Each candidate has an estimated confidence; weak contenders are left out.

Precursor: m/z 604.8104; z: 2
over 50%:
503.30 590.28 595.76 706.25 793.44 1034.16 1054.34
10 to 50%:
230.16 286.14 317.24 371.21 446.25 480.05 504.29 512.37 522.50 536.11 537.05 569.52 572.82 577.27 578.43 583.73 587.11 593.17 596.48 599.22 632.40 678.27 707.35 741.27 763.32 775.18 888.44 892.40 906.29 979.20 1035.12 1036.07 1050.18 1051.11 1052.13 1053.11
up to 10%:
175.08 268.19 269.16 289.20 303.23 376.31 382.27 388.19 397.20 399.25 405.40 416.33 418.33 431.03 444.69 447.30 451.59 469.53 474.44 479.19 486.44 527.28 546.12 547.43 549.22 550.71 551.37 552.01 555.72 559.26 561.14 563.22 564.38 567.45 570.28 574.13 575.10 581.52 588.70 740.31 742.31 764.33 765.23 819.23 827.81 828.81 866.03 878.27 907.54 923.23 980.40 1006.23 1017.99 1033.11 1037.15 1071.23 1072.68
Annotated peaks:
- 175.08: y(1)
- 303.23: y(2)
- 416.33: y(3)
- 503.30: y(4)
- 632.40: y(5)
- 763.32: y(6)
- 892.40: y(7)
- 317.24: b(1)
- 446.25: b(2)
- 577.27: b(3)
- 706.25: b(4)
- 793.44: b(5)
- 906.29: b(6)
- 286.14: y(2)-NH3
- 399.25: y(3)-NH3
- 559.26: b(3)-H2O
- 888.44: b(6)-H2O
- 289.20: a(1)
- 418.33: a(2)
- 549.22: a(3)
- 678.27: a(4)
- 595.76: prec-H2O^2
- 447.30: b(2)+i
- 504.29: y(4)+i
- 578.43: b(3)+i
- 707.35: b(4)+i
- 764.33: y(6)+i
Best match: [TMT6plex]-SEMESLQR
Estimated confidence: high, 99%
Monoisotopic mass: 1207.6070 Da; Error: -0.6 ppm; Matched intensity: 41%; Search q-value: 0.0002; Protein match: Rho GTPase-activating protein 35 (ARHGAP35, Q9NRY4); Protein positions: 1290-1297; Measured neutral mass: 1207.606 Da; Order taken from the database: none

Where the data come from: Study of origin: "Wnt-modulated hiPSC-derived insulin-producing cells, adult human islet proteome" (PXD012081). This one is from Homo sapiens. The protease used was trypsin. Spectra were acquired by CID fragmentation; the instrument was Orbitrap Fusion. Low-resolution MS/MS; allow 0.5 m/z on fragment masses.